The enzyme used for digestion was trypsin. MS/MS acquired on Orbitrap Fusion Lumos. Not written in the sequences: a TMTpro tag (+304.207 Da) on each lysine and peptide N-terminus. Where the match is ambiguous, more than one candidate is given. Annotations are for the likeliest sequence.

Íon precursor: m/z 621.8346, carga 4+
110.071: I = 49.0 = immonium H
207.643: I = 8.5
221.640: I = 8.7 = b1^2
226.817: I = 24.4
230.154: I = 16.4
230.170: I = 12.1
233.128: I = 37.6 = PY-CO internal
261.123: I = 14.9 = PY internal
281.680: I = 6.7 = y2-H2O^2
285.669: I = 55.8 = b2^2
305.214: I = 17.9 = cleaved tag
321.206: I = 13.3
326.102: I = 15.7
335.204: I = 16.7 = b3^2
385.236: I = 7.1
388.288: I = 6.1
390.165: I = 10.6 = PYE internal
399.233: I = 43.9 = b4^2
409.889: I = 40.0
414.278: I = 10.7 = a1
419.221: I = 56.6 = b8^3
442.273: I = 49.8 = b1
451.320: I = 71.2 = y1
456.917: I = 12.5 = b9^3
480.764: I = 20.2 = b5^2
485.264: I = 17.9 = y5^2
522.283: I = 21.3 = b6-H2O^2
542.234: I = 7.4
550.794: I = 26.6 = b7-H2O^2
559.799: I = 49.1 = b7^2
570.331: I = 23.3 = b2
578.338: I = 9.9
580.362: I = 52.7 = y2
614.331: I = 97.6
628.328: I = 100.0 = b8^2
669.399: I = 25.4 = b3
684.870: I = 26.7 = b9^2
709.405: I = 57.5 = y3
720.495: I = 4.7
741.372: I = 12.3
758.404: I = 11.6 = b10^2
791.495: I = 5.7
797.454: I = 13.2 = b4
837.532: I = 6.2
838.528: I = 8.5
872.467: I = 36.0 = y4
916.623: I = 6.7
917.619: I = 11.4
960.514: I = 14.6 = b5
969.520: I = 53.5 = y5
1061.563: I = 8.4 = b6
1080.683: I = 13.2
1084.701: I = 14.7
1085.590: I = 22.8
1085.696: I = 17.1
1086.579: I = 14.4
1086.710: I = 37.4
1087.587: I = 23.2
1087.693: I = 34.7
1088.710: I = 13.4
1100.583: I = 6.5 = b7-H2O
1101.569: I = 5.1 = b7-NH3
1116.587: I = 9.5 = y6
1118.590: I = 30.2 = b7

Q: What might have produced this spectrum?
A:
1. HQVQYTGHLFPYEEK (99%)

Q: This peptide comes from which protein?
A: Cys-tRNA(Pro)/Cys-tRNA(Cys) deacylase (Bd2844, Q6MJD5), residues 19 to 33.

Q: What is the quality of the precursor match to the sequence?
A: m/z calculated: 621.8346. Resulting error: -0.1 ppm.

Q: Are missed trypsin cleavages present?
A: No site was missed.